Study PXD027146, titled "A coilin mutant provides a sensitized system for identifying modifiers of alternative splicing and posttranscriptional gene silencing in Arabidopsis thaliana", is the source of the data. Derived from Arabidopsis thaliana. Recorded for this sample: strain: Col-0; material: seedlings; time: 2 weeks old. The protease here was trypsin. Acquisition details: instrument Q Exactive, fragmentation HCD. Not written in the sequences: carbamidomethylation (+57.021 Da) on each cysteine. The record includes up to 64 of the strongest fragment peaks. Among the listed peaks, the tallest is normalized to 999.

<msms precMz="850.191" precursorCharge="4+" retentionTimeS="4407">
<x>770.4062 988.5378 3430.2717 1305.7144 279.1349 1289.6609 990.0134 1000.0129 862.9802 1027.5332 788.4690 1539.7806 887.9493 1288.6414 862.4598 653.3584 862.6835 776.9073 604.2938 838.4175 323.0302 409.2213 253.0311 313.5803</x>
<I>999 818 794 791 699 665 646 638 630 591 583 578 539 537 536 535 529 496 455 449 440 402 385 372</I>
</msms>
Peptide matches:
  YNQLLRIEEELGSEAIYAGVNFRKPVEPY (0.60)
Precursor neutral mass: 3396.735 Da
Matched peaks:
y2: 279.1349
y5: 604.2938
y11++: 653.3584
y13++: 770.4062
y15++: 862.4598
y18-H2O++: 990.0134
b10: 1288.6414
y11: 1305.7144
y13: 1539.7806